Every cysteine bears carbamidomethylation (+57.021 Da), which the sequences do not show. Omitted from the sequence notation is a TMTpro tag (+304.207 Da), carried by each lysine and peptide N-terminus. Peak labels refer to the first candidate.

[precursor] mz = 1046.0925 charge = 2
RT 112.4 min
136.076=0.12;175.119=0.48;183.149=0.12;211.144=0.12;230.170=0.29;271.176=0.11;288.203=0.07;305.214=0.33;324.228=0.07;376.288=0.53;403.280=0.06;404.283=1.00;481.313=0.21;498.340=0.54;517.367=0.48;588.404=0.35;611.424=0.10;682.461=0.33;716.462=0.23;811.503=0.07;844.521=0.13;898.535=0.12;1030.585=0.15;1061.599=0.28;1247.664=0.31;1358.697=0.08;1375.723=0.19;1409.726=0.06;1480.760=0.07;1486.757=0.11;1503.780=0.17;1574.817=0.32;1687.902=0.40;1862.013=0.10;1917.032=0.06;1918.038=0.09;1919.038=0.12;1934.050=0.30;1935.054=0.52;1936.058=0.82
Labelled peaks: 175.12 is y1 +R, 288.20 is y2 +L, 498.34 is y4 +PI, 611.42 is y5 +I, 682.46 is y6 +A, 811.50 is y7 +E, 898.54 is y8 +S, 1061.60 is y9 +Y, 1247.66 is y11 +GE, 1375.72 is y12 +Q, 1503.78 is y13 +Q, 1574.82 is y14 +A, 1687.90 is y15 +L, 404.28 is b1 +V, 517.37 is b2 +L, 588.40 is b3 +A, 716.46 is b4 +Q, 844.52 is b5 +Q, 1030.59 is b7 +GE, 1409.73 is b10 +YSE, 1480.76 is b11 +A, 271.18 is y2-NH3, 481.31 is y4-NH3, 1358.70 is y12-NH3, 1486.76 is y13-NH3, 376.29 is a1, 183.15 is int IP-CO, 211.14 is int IP, 324.23 is int IPI, 136.08 is imm. Y, 305.21 is tag ion
Call: VLAQQGEYSEAIPILR
Chance of being right: 0.99
Monoisotopic mass: 2090.1696 Da
Error: +0.4 ppm
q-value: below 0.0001
Source protein: Peptidyl-prolyl cis-trans isomerase FKBP8 (FKBP8, Q14318)
Protein positions: 315-330
Organism: Homo sapiens
Measured neutral mass: 2090.170 Da

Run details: The sample originates from Homo sapiens. Cleaved with trypsin. MS instrument: Orbitrap Exploris 480 | fragmentation: HCD.